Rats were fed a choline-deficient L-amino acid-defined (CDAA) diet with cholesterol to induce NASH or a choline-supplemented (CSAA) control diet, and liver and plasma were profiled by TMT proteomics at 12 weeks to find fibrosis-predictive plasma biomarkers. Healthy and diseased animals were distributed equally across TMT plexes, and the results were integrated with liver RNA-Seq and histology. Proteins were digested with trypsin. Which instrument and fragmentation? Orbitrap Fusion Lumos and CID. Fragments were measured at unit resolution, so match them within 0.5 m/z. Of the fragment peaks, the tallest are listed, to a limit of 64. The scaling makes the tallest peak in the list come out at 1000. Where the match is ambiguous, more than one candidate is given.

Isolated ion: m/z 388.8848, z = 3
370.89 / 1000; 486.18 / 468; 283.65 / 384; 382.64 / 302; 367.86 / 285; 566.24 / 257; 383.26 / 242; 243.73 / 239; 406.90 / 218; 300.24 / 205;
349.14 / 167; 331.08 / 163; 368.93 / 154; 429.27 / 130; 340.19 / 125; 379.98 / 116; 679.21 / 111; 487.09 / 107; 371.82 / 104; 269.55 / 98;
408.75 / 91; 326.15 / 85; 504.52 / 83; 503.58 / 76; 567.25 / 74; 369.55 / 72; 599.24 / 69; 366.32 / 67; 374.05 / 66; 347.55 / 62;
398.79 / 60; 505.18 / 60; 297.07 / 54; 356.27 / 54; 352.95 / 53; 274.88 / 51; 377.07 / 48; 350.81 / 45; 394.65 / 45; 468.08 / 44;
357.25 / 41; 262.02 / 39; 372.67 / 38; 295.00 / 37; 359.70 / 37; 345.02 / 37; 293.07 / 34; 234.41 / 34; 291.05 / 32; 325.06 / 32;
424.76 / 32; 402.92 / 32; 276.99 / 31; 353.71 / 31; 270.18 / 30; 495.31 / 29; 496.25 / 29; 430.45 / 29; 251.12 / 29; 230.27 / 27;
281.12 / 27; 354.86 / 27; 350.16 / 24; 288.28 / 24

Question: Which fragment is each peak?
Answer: 262.02 [y2 +SR] | 349.14 [y3 +S] | 486.18 [y4 +H] | 243.73 [y4^2] | 599.24 [y5 +L] | 300.24 [y5^2] | 429.27 [b2 +[+229.1629]-AQ] | 566.24 [b3 +H] | 283.65 [b3^2] | 340.19 [b4^2 +L] | 408.75 [b5^2 +H] | 350.16 [y3+i] | 430.45 [b2+i] | 487.09 [y4+i] | 567.25 [b3+i]

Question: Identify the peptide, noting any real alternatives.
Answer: [+229.1629]-AQHLHSSR 0.99

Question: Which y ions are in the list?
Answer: y2, y3, y4 and y5.